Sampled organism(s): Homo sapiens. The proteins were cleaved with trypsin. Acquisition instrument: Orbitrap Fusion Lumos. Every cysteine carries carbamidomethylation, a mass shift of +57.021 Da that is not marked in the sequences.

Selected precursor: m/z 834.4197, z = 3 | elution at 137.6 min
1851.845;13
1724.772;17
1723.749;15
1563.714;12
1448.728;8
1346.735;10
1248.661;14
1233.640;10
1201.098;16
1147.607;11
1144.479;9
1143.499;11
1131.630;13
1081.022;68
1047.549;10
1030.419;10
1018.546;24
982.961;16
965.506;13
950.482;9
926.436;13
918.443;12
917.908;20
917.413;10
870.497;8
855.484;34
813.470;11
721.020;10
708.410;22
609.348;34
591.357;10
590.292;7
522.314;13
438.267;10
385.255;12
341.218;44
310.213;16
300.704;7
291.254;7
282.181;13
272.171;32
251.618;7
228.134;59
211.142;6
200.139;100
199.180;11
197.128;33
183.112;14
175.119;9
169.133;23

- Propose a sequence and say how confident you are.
    NLIPVIQCDDSDLYFVSHLPR - confident

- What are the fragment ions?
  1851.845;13 y15
1724.772;17 n/a
1723.749;15 n/a
1563.714;12 n/a
1448.728;8 y12
1346.735;10 n/a
1248.661;14 n/a
1233.640;10 n/a
1201.098;16 n/a
1147.607;11 n/a
1144.479;9 n/a
1143.499;11 n/a
1131.630;13 y9
1081.022;68 y18^2+
1047.549;10 n/a
1030.419;10 n/a
1018.546;24 y8
982.961;16 y16^2+
965.506;13 n/a
950.482;9 n/a
926.436;13 n/a
918.443;12 n/a
917.908;20 y15-NH3^2+
917.413;10 y15-H2O^2+
870.497;8 n/a
855.484;34 y7
813.470;11 n/a
721.020;10 y18^3+
708.410;22 y6
609.348;34 y5
591.357;10 n/a
590.292;7 n/a
522.314;13 y4
438.267;10 b4
385.255;12 y3
341.218;44 b3
310.213;16 IPV internal
300.704;7 n/a
291.254;7 n/a
282.181;13 n/a
272.171;32 y2
251.618;7 n/a
228.134;59 b2
211.142;6 IP internal
200.139;100 a2
199.180;11 n/a
197.128;33 PV internal
183.112;14 n/a
175.119;9 y1
169.133;23 PV-CO internal